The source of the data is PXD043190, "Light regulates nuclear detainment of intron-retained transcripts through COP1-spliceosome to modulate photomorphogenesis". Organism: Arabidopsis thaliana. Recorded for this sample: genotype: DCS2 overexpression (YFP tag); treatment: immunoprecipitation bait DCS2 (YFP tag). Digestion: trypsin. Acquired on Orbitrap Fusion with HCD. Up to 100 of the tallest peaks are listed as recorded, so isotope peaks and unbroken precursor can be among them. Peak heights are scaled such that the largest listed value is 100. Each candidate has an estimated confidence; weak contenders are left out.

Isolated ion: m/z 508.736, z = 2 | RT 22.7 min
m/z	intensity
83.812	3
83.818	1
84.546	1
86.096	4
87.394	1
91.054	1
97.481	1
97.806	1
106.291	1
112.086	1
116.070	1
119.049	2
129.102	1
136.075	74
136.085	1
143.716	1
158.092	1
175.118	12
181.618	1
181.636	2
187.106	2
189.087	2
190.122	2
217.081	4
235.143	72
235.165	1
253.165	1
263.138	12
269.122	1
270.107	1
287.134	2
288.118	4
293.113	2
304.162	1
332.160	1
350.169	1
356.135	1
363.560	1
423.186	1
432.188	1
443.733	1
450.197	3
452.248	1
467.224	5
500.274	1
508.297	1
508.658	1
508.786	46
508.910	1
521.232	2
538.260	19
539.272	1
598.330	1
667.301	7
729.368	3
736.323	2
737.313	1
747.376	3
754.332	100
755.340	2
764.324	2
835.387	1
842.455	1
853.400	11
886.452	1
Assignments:
ion	m/z
imm. R-NH3	112.086
imm. Y	136.075
y1-NH3	158.092
y1	175.118
int VS	187.106
int SE-CO	189.087
int SE	217.081
a2	235.143
b2	263.138
int SEA-H2O	270.107
y2-NH3	287.134
int SEA	288.118
int YE	293.113
y2	304.162
b3-H2O	332.160
b3	350.169
y3-NH3	450.197
y3	467.224
y4-NH3	521.232
y4	538.260
y5	667.301
y6-H2O	736.323
y6-NH3	737.313
y6	754.332
y6 13C	755.340
y7-H2O	835.387
y7	853.400
Candidates:
- YVSEAYER	almost certain
Mods: none | Matched intensity: 78% | Cleavages seen: 7 of 7 | Order taken from the database: none